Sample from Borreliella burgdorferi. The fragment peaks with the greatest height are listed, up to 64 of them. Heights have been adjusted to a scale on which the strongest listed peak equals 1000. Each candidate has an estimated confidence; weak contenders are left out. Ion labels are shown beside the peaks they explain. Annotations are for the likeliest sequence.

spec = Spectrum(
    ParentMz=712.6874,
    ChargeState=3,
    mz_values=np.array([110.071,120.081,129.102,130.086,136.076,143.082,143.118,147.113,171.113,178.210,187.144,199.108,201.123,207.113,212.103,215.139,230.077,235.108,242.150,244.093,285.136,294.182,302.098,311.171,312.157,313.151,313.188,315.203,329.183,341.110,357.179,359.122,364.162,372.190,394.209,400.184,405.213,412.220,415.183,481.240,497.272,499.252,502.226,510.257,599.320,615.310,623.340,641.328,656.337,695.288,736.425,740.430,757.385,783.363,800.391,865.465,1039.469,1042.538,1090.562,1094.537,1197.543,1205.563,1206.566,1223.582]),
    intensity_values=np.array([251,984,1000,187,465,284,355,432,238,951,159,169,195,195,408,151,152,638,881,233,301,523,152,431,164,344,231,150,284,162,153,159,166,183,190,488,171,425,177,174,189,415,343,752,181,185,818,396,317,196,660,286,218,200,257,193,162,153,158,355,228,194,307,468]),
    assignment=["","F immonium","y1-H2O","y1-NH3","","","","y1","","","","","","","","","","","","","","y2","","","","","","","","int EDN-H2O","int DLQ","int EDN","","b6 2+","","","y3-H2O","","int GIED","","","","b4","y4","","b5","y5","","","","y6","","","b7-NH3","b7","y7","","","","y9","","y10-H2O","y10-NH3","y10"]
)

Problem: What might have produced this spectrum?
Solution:
- (ac)-TKN(deam)DLQGIEDNEILSEFK (good, 90%)

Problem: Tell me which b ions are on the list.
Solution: b4, b5, b6 and b7.

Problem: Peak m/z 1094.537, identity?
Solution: m/z 1094.537 represents y9, namely the last 9 residues (DNEILSEFK), charge 1+.